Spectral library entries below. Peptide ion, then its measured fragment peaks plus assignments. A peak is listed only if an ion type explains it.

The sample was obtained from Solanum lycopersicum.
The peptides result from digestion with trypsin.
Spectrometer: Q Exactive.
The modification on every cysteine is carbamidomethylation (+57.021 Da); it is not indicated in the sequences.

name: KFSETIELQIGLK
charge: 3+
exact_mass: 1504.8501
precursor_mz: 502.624
data:
  - mz: 120.081
    I: 7406
    ion: "imm. F"
  - mz: 129.102
    I: 7356
    ion: "y1-H2O"
  - mz: 130.086
    I: 3473
    ion: "y1-NH3"
  - mz: 147.113
    I: 5567
    ion: "y1"
  - mz: 248.175
    I: 1099
    ion: "a2"
  - mz: 260.196
    I: 829
    ion: "y2"
  - mz: 299.172
    I: 1248
    ion: "internal QIG"
  - mz: 317.218
    I: 6827
    ion: "y3"
  - mz: 353.182
    I: 1550
    ion: "internal ELQ-H2O"
  - mz: 371.191
    I: 954
    ion: "internal ELQ"
  - mz: 430.304
    I: 7751
    ion: "y4"
  - mz: 474.234
    I: 3491
    ion: "b4-H2O"
  - mz: 541.337
    I: 3103
    ion: "y5-NH3"
  - mz: 558.365
    I: 7196
    ion: "y5"
  - mz: 565.299
    I: 935
    ion: "a5"
  - mz: 575.284
    I: 8401
    ion: "b5-H2O"
  - mz: 593.294
    I: 7761
    ion: "b5"
  - mz: 671.445
    I: 10000
    ion: "y6"
  - mz: 688.361
    I: 1279
    ion: "b6-H2O"
  - mz: 706.377
    I: 4658
    ion: "b6"
  - mz: 782.477
    I: 3813
    ion: "y7-H2O"
  - mz: 800.489
    I: 8661
    ion: "y7"
  - mz: 835.416
    I: 1427
    ion: "b7"
Probability correct: 0.99

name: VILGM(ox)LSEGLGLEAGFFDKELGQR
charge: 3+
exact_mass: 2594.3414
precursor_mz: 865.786
data:
  - mz: 120.081
    I: 1259
    ion: "imm. F"
  - mz: 171.113
    I: 395
    ion: "internal LG"
  - mz: 173.130
    I: 330
    ion: "internal LS-CO"
  - mz: 175.119
    I: 1281
    ion: "y1"
  - mz: 185.165
    I: 10000
    ion: "a2"
  - mz: 201.123
    I: 366
    ion: "internal LS"
  - mz: 205.064
    I: 1868
    ion: "internal GM(ox)"
  - mz: 213.160
    I: 7300
    ion: "b2"
  - mz: 228.134
    I: 345
    ion: "internal GLG"
  - mz: 274.104
    I: 469
    ion: "internal SEG"
  - mz: 318.148
    I: 3159
    ion: "internal LGM(ox)"
  - mz: 360.200
    I: 1130
    ion: "y3"
  - mz: 405.182
    I: 315
    ion: "internal GM(ox)LS"
  - mz: 431.234
    I: 593
    ion: "internal ILGM(ox)"
  - mz: 473.285
    I: 1179
    ion: "y4"
  - mz: 530.301
    I: 478
    ion: "b5"
  - mz: 602.329
    I: 1166
    ion: "y5"
  - mz: 634.328
    I: 1294
    ion: "y11 2+"
  - mz: 698.852
    I: 497
    ion: "y12 2+"
  - mz: 730.422
    I: 2083
    ion: "b7"
  - mz: 755.384
    I: 356
    ion: "y13 2+"
  - mz: 783.901
    I: 2932
    ion: "y14 2+"
  - mz: 840.447
    I: 629
    ion: "y15 2+"
  - mz: 845.443
    I: 1501
    ion: "y7"
  - mz: 868.952
    I: 4260
    ion: "y16 2+"
  - mz: 924.462
    I: 358
    ion: "y17-H2O 2+"
  - mz: 924.971
    I: 1078
    ion: "y17-NH3 2+"
  - mz: 933.465
    I: 1827
    ion: "y17 2+"
  - mz: 933.975
    I: 2571
    ion: "y17 2+ iso1"
  - mz: 967.970
    I: 603
    ion: "y18-H2O 2+"
  - mz: 968.492
    I: 472
    ion: "y18-NH3 2+"
  - mz: 976.989
    I: 5967
    ion: "y18 2+"
  - mz: 992.517
    I: 2302
    ion: "y8"
  - mz: 1033.536
    I: 2715
    ion: "y19 2+"
  - mz: 1075.053
    I: 492
    ion: "y20-CH4SO 2+"
  - mz: 1103.558
    I: 2091
    ion: "y21-CH4SO 2+"
  - mz: 1107.054
    I: 385
    ion: "y20 2+"
  - mz: 1126.547
    I: 542
    ion: "y21-H2O 2+"
  - mz: 1135.556
    I: 2137
    ion: "y21 2+"
  - mz: 1160.098
    I: 1862
    ion: "y22-CH4SO 2+"
  - mz: 1192.116
    I: 910
    ion: "y22 2+"
  - mz: 1196.600
    I: 4143
    ion: "y10"
  - mz: 1267.644
    I: 3643
    ion: "y11"
  - mz: 1396.689
    I: 3328
    ion: "y12"
  - mz: 1509.768
    I: 390
    ion: "y13"
  - mz: 1566.786
    I: 3308
    ion: "y14"
  - mz: 1736.898
    I: 1271
    ion: "y16"
Probability correct: 0.99

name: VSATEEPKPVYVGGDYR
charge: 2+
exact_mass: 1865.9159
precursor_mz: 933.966
data:
  - mz: 136.074
    I: 203
    ion: "imm. Y"
  - mz: 169.096
    I: 220
    ion: "b2-H2O"
  - mz: 173.092
    I: 220
    ion: "internal AT"
  - mz: 175.119
    I: 439
    ion: "y1"
  - mz: 187.107
    I: 430
    ion: "b2"
  - mz: 226.155
    I: 4233
    ion: "internal PK"
  - mz: 231.097
    I: 467
    ion: "internal TE"
  - mz: 240.134
    I: 1141
    ion: "b3-H2O"
  - mz: 258.144
    I: 455
    ion: "b3"
  - mz: 259.092
    I: 406
    ion: "internal EE"
  - mz: 338.182
    I: 10000
    ion: "y2"
  - mz: 341.182
    I: 799
    ion: "b4-H2O"
  - mz: 355.200
    I: 265
    ion: "internal EPK"
  - mz: 360.142
    I: 848
    ion: "internal TEE"
  - mz: 389.168
    I: 317
    ion: "internal SATE"
  - mz: 470.226
    I: 918
    ion: "b5-H2O"
  - mz: 488.237
    I: 349
    ion: "b5"
  - mz: 513.261
    I: 371
    ion: "y9 2+"
  - mz: 567.251
    I: 1726
    ion: "y5"
  - mz: 599.266
    I: 1121
    ion: "b6-H2O"
  - mz: 617.285
    I: 359
    ion: "b6"
  - mz: 625.832
    I: 1104
    ion: "y11 2+"
  - mz: 666.322
    I: 1149
    ion: "y6"
  - mz: 681.347
    I: 320
    ion: "y12-H2O 2+"
  - mz: 681.851
    I: 440
    ion: "y12-H2O 2+ iso1"
  - mz: 805.400
    I: 942
    ion: "y14 2+"
  - mz: 829.379
    I: 1728
    ion: "y7"
  - mz: 840.915
    I: 866
    ion: "y15 2+"
  - mz: 884.429
    I: 875
    ion: "y16 2+"
  - mz: 924.952
    I: 305
    ion: "precursor-H2O 2+"
  - mz: 925.456
    I: 836
    ion: "precursor-NH3 2+"
  - mz: 928.453
    I: 384
    ion: "y8"
  - mz: 1025.504
    I: 8871
    ion: "y9"
  - mz: 1153.595
    I: 427
    ion: "y10"
  - mz: 1250.654
    I: 9619
    ion: "y11"
  - mz: 1361.698
    I: 283
    ion: "y12-H2O"
  - mz: 1379.696
    I: 1397
    ion: "y12"
  - mz: 1508.734
    I: 440
    ion: "y13"
  - mz: 1529.754
    I: 1581
    ion: "b15"
  - mz: 1609.787
    I: 305
    ion: "y14"
Probability correct: 0.99

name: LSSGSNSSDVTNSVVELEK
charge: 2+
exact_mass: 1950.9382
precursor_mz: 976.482
data:
  - mz: 147.113
    I: 2419
    ion: "y1"
  - mz: 389.242
    I: 2205
    ion: "y3"
  - mz: 518.284
    I: 3749
    ion: "y4"
  - mz: 617.353
    I: 2791
    ion: "y5"
  - mz: 1018.544
    I: 10000
    ion: "y9"
  - mz: 1117.598
    I: 2715
    ion: "y10"
  - mz: 1319.677
    I: 3715
    ion: "y12"
  - mz: 1406.701
    I: 3771
    ion: "y13"
Probability correct: 0.90